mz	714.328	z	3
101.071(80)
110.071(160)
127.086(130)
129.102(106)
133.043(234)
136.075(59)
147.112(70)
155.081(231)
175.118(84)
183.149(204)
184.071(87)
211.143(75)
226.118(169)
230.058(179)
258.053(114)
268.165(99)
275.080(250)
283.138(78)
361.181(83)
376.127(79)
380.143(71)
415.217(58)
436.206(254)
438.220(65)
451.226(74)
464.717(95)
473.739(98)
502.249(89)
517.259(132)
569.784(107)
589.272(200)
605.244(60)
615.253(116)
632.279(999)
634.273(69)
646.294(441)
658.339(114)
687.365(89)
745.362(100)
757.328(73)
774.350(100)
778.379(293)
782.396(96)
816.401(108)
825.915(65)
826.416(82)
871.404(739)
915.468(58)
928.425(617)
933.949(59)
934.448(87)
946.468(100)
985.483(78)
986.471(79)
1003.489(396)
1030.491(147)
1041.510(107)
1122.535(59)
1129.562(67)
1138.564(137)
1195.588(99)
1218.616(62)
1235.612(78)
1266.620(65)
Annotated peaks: 147.11 = y1, 632.28 = y5, 745.36 = y6, 816.40 = y7, 915.47 = y8, 1030.49 = y9, 1129.56 = y10, 1266.62 = y11, 782.40 = y14^2+, 825.92 = y15^2+, 933.95 = y17^2+, 275.08 = b2, 376.13 = b3, 129.10 = y1-18, 615.25 = y5-17, 258.05 = b2-17, 605.24 = b11-17^2+, 133.04 = a1, 451.23 = int. HVDV, 110.07 = Imm-H, 826.42 = y15^2+ iso1, 934.45 = y17^2+ iso1
Likeliest peptide: C[Carbamidomethyl]NTDSPLSHVDVAIPC[Carbamidomethyl]NNK (confidence 99%)
Chemical formula: C87H141N27O32S2
Calculated mass: 2139.9677 Da
Intensity explained: 33%
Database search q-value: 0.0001
Protein match: Small ribosomal subunit protein uS2 (LOC116294281, A0A6P8HMW0)
Neutral mass: 2139.962 Da
Termini: one end was not made by the enzyme

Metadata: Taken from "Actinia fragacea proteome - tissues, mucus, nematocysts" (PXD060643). Organism: Actinia fragacea. Sample details: extract: SDT buffer protein extract, trypsin digest. Protease: trypsin. The spectra come from Q Exactive HF, and fragmentation was by HCD.